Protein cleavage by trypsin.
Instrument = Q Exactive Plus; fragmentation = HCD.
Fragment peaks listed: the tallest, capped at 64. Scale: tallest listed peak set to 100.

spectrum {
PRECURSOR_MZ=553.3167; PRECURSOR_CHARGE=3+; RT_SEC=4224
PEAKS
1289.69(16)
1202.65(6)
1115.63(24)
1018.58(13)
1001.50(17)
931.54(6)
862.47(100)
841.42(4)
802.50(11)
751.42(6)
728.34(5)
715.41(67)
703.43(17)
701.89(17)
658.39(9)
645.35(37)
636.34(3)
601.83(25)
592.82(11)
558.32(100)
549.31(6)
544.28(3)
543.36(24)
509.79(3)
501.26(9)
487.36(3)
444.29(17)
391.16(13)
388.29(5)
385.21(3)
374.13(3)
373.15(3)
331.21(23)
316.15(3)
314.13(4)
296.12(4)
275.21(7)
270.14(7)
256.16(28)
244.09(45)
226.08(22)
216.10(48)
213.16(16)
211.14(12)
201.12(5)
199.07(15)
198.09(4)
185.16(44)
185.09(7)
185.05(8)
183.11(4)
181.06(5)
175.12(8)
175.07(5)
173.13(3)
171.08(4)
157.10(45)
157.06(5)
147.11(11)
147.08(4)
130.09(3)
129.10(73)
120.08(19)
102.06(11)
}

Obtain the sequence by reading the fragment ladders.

Precursor: m/z 553.3167; charge: 3+; neutral mass: 1656.928 Da.

y ladder, starting at 19.018 for water plus a proton, read from the C-terminus:
y1 147.11: +128.09 = K
y2 275.21: +128.10 = K
y3 388.29: +113.08 = L/I
y4 487.36: +99.07 = V
y6 703.43: +216.07 = a gap that could be D + T, or E + S
y7 802.50: +99.07 = V
y8 931.54: +129.04 = E
y9 1018.58: +87.04 = S
y10 1115.63: +97.05 = P
y11 1202.65: +87.02 = S
y12 1289.69: +87.04 = S
MH+ minus the last y ion: 368.25 = a gap that this step does not resolve

b series, N-terminal residue first, counted from a proton (1.007):
b 157.10: +156.09 = a gap that could be R, or G + V
b 256.16: +99.06 = V

Across the two ladders, b 256.16 to the complement of y 1289.69: 113.09 = L/I

So far the sequence reads [156.09]VLSSPSEV[216.07]VLKK, with masses in place of the unread parts. L = Leu or Ile.

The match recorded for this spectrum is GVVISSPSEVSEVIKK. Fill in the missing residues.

156.09: GV, 156.090 by calculation
216.07: SE, 216.075 by calculation
The whole peptide comes to 1656.930 Da, against 1656.928 measured.

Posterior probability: 0.99
Ion assignments: [(147.11, "y1"), (275.21, "y2"), (388.29, "y3"), (487.36, "y4"), (703.43, "y6"), (802.50, "y7"), (931.54, "y8"), (1018.58, "y9"), (509.79, "y9++"), (1115.63, "y10"), (558.32, "y10++"), (1202.65, "y11"), (601.83, "y11++"), (1289.69, "y12"), (645.35, "y12++"), (701.89, "y13++"), (751.42, "y14++"), (157.10, "b2"), (256.16, "b3"), (130.09, "y1-NH3"), (549.31, "y10-H2O++"), (592.82, "y11-H2O++"), (636.34, "y12-H2O++"), (129.10, "a2"), (147.08, "internal SS-CO"), (157.06, "internal SS-H2O"), (173.13, "internal IS-CO"), (175.07, "internal SS"), (183.11, "internal IS-H2O"), (185.09, "internal SP"), (185.16, "internal VI-CO"), (201.12, "internal IS"), (213.16, "internal VI"), (296.12, "internal PSE-H2O"), (314.13, "internal PSE"), (316.15, "internal SEV"), (385.21, "internal ISSP"), (102.06, "imm E")]
Apparently also in the isolation window: NEFGDVIGVR/2 at m/z 553.29, with y1 175.12, b2 244.09, y3 331.21, b3 391.16, y4 444.29, y5 543.36, y6 658.39, y7 715.41, y8 862.47